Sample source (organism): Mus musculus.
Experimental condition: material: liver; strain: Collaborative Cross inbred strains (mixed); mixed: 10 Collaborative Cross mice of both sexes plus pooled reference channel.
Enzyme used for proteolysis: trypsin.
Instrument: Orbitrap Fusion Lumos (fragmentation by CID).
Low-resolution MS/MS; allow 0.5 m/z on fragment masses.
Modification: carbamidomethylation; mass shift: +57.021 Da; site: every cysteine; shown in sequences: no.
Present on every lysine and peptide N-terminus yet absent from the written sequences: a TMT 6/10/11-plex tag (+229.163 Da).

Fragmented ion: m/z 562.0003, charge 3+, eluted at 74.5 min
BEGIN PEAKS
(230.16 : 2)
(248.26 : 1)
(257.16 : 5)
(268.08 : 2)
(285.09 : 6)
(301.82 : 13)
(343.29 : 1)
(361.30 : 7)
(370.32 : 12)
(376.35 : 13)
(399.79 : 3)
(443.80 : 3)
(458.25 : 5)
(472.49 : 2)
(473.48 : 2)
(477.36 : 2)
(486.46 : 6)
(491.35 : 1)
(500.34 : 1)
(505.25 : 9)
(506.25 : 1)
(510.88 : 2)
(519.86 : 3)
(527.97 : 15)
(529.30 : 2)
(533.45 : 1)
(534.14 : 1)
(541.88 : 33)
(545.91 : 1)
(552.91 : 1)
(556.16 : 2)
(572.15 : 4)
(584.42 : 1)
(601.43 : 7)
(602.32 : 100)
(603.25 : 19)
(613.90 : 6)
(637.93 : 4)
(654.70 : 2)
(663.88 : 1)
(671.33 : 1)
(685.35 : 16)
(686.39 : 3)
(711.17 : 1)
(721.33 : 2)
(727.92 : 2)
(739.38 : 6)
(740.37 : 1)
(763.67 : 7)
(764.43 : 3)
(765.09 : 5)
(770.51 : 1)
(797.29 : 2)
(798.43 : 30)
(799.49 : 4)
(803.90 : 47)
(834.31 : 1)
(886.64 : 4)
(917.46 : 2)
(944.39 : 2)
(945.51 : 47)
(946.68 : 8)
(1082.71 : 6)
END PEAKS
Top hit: LDNLIFHPEK, 99%
Elemental formula: C73[13C]8H128N16[15N]2O20
Monoisotopic mass: 1682.9761 Da
Mass error: +1.7 ppm
Bonds covered: 8 of 9
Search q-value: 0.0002
Taxon: Mus musculus
What each peak is:
y1	376.35
y2	505.25
y3	602.32
y3(2+)	301.82
y4	739.38
y4(2+)	370.32
y5(2+)	443.80
y8(2+)	613.90
b2	458.25
b3	572.15
b4	685.35
b5	798.43
b5(2+)	399.79
b6	945.51
b7	1082.71
b7(2+)	541.88
y2 isotope	506.25
y3 isotope	603.25
b4 isotope	686.39
y4 isotope	740.37
b5 isotope	799.49
b6 isotope	946.68